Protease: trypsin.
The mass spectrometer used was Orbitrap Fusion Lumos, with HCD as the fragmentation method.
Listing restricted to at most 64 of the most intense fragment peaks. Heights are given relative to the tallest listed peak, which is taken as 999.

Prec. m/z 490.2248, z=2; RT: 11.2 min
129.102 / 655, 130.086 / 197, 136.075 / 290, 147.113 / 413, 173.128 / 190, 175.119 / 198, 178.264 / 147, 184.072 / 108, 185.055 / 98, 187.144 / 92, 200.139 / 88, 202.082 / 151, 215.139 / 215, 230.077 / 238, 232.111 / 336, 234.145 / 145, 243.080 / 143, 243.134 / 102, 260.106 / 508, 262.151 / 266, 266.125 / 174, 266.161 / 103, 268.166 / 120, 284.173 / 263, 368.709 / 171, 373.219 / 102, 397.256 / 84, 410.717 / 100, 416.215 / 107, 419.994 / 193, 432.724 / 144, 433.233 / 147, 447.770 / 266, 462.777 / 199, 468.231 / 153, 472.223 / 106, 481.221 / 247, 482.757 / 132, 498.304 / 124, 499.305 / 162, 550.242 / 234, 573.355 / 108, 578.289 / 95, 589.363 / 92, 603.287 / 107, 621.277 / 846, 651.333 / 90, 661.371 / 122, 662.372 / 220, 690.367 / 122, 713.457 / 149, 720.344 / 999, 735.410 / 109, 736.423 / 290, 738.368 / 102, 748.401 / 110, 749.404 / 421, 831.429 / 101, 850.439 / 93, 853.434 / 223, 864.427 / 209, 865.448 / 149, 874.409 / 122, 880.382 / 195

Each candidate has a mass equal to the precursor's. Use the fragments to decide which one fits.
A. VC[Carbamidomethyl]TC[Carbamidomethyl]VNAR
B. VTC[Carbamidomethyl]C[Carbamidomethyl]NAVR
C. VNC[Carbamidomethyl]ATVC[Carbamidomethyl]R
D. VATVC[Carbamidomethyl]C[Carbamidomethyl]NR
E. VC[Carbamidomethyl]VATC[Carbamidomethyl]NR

E.

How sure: near certain, 99%
Identified fragments:
mz,ion
175.12,y1
232.11,a2
260.11,b2
481.22,parent-H2O²⁺
550.24,y4
621.28,y5
720.34,y6
880.38,y7